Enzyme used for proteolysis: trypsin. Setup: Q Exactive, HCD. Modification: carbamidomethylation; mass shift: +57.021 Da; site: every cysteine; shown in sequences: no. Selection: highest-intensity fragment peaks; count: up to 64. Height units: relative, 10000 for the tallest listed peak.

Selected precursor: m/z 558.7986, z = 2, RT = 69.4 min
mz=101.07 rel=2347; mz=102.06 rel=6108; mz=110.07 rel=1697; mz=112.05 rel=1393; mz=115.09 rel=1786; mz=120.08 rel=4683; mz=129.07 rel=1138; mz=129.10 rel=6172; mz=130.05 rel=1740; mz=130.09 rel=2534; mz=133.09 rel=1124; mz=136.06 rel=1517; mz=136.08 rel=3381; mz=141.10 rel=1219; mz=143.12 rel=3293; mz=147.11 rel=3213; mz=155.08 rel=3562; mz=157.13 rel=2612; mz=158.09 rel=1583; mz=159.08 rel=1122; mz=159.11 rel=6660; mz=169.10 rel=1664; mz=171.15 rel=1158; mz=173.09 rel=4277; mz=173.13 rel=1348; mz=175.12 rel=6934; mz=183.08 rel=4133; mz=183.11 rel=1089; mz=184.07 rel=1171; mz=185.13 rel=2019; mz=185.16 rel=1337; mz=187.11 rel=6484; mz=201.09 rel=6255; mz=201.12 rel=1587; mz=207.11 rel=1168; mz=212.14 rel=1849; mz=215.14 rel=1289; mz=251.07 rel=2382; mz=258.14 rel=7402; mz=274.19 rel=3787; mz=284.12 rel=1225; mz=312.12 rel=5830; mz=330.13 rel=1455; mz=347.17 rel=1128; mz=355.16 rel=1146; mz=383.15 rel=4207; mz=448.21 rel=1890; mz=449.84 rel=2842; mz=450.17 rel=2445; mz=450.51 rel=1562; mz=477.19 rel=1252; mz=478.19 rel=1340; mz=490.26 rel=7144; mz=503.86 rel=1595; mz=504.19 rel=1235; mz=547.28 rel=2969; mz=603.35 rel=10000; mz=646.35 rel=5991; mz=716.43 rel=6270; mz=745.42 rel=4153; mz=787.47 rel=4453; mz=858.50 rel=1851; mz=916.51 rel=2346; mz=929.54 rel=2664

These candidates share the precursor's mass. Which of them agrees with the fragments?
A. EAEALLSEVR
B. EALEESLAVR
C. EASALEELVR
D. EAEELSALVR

Answer: A
b and y ions matched to peaks: 9 for A, 4 for B, 4 for C and 6 for D.

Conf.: 99%
Annotation:
a1: 102.06
y1-NH3: 158.09
a2: 173.09
y1: 175.12
b2-H2O: 183.08
b2: 201.09
y2: 274.19
b3-H2O: 312.12
b3: 330.13
b4-H2O: 383.15
y4: 490.26
y5: 603.35
y6: 716.43
y7: 787.47
y8: 916.51
Probably mixed in: SVALVVVTGDR (2+, m/z 558.32): b2 187.11, b3 258.14, y3 347.17, y4 448.21, y5 547.28, y6 646.35, y7 745.42, y8 858.50, y9 929.54